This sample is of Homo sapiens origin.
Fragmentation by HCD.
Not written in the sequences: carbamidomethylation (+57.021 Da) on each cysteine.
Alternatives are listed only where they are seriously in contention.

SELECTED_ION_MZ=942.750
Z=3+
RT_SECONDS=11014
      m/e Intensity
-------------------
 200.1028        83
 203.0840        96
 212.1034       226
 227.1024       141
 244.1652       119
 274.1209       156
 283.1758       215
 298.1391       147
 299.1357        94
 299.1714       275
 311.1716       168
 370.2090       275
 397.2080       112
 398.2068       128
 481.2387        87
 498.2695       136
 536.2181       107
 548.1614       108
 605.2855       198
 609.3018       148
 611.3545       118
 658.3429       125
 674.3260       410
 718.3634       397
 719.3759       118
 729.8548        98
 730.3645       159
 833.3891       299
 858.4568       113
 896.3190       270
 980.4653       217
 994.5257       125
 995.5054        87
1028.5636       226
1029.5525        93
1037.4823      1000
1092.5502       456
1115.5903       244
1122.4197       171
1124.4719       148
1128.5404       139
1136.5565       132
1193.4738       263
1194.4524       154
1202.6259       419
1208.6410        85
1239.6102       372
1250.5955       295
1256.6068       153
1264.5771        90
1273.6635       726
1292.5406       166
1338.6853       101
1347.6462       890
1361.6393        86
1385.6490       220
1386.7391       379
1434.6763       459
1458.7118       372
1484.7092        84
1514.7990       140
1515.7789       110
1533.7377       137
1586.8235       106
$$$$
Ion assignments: y5 = 605.2855, y6 +I = 718.3634, y7 +D = 833.3891, y8 +F = 980.4653, y9 +G = 1037.4823, y10 +V = 1136.5565, y12 +GG = 1250.5955, y13 +P = 1347.6462, y13++ = 674.3260, y14 +S = 1434.6763, y15 +V = 1533.7377, b2 +MA = 203.0840, b3 +A = 274.1209, b5 +FD = 536.2181, b8 +MND = 896.3190, b10 +PE = 1122.4197, b11 +A = 1193.4738, b12 +V = 1292.5406, PGG internal = 212.1034, PE internal = 227.1024, PEA internal = 298.1391, SPGG internal = 299.1357, PGGV internal = 311.1716, PEAV internal = 397.2080
Likeliest peptide: MAAFDMNDPEAVVSPGGVGFDINCGVR selected as M+1 (confidence 0.90)
Mods: only the fixed ones
Formula: C120H185N33O40S3
Share of listed intensity explained: 47%
From protein: RNA-splicing ligase RtcB homolog (RTCB, Q9Y3I0)
Residues: 99-125
Taxon: Homo sapiens
Observed mass: 2825.228 Da (M+1 peak)
Another precursor seems to contribute: NATNVEQSFMTMAAEIK, charge 2, m/z 942.94; its peaks: y10 = 1128.5404, y11 = 1256.6068, y12 = 1385.6490, y13 = 1484.7092